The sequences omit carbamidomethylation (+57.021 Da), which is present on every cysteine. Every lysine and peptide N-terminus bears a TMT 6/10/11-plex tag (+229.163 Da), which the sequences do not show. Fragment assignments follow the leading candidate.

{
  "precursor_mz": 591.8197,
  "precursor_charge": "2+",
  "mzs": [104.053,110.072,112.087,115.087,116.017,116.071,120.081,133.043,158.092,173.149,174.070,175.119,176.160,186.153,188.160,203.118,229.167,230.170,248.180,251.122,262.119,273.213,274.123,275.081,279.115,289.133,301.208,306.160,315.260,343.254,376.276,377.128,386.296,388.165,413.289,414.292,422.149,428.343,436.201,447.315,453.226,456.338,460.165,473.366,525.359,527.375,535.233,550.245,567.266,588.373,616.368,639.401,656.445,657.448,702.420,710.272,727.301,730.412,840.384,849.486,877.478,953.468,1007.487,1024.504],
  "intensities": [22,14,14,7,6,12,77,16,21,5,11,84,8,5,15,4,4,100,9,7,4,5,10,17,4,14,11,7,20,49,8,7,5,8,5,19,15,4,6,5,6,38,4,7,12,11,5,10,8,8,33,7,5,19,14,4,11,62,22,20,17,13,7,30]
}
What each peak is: 104.053: imm(M), 112.087: imm(R-NH3), 120.081: imm(F), 133.043: imm(C(cam)), 158.092: y1-NH3, 175.119: y1, 230.170: intact tag, 251.122: int. FM-CO, 262.119: int. NF, 274.123: int. LC, 275.081: int. CN, 279.115: int. FM, 289.133: y2-NH3, 306.160: y2, 315.260: a1, 343.254: b1, 388.165: int. LCN, 422.149: int. CNF, 428.343: a2, 436.201: y3-NH3, 453.226: y3, 456.338: b2, 535.233: int. LCNF, 550.245: y4-NH3, 567.266: y4, 588.373: a3, 616.368: b3, 702.420: a4, 710.272: y5-NH3, 727.301: y5, 730.412: b4, 840.384: y6, 849.486: a5, 877.478: b5
Proposed peptide: LLCNFMR, probability 99%
Mods: only the fixed ones; Formula: C49[13C]4H88N13[15N]O12S2; Calculated monoisotopic mass: 1181.6252 Da; Intensity explained: 73%; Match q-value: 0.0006; Source protein: Proteasome subunit alpha type-1 (PSMA1, P25786); Location: 83-89; Neutral mass: 1181.625 Da; Residues the ladder does not order: none

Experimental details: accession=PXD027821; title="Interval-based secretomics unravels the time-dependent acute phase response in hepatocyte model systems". Sample species: Homo sapiens. Experimental condition: material: secretome (cell culture supernatant). The protease here was trypsin. Spectra from Q Exactive.